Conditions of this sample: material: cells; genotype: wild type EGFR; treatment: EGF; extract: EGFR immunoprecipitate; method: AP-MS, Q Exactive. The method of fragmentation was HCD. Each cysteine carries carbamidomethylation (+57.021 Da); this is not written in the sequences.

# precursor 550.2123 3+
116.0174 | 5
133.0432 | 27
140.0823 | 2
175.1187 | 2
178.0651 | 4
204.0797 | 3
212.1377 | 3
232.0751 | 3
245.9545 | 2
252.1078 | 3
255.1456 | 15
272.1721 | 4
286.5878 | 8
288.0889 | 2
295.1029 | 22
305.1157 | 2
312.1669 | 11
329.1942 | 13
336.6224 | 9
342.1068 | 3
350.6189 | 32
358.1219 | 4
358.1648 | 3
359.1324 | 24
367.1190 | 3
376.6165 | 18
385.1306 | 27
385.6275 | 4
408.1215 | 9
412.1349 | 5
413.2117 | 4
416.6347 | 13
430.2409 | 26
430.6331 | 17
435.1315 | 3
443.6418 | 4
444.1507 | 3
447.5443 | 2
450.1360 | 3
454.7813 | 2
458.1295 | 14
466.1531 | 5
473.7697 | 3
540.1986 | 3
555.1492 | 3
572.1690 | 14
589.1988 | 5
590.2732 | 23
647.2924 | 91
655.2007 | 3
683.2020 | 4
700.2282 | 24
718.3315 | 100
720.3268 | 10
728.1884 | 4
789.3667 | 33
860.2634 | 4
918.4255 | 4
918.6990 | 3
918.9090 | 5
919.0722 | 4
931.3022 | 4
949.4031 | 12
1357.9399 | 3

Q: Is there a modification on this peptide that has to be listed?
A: The answer is no.

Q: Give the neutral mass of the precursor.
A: The neutral mass is 1647.615 Da, from (m/z − 1.00728) × 3.

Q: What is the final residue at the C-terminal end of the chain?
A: R, that is, arginine.

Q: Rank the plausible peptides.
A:
1. CCHNQCAAGCTGPR: near certain

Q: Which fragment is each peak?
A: 175.12 [y1]; 272.17 [y2]; 329.19 [y3]; 430.24 [y4]; 590.27 [y5]; 647.29 [y6]; 718.33 [y7]; 789.37 [y8]; 949.40 [y9]; 458.13 [b3]; 572.17 [b4]; 286.59 [b4++]; 700.23 [b5]; 350.62 [b5++]; 860.26 [b6]; 430.63 [b6++]; 931.30 [b7]; 466.15 [b7++]; 255.15 [y2-NH3]; 312.17 [y3-NH3]; 413.21 [y4-NH3]; 555.15 [b4-NH3]; 683.20 [b5-NH3]; 342.11 [b5-NH3++]; 133.04 [a1]; 204.08 [internal CA-CO]; 232.08 [internal CA]; 252.11 [internal HN]; 540.20 [internal CHNQ]

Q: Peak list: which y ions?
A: y1, y2, y3, y4, y5, y6, y7, y8 and y9.

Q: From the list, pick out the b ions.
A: b3, b4, b5, b6 and b7.

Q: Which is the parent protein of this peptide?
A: Epidermal growth factor receptor (EGFR, P00533), residues 231 to 244.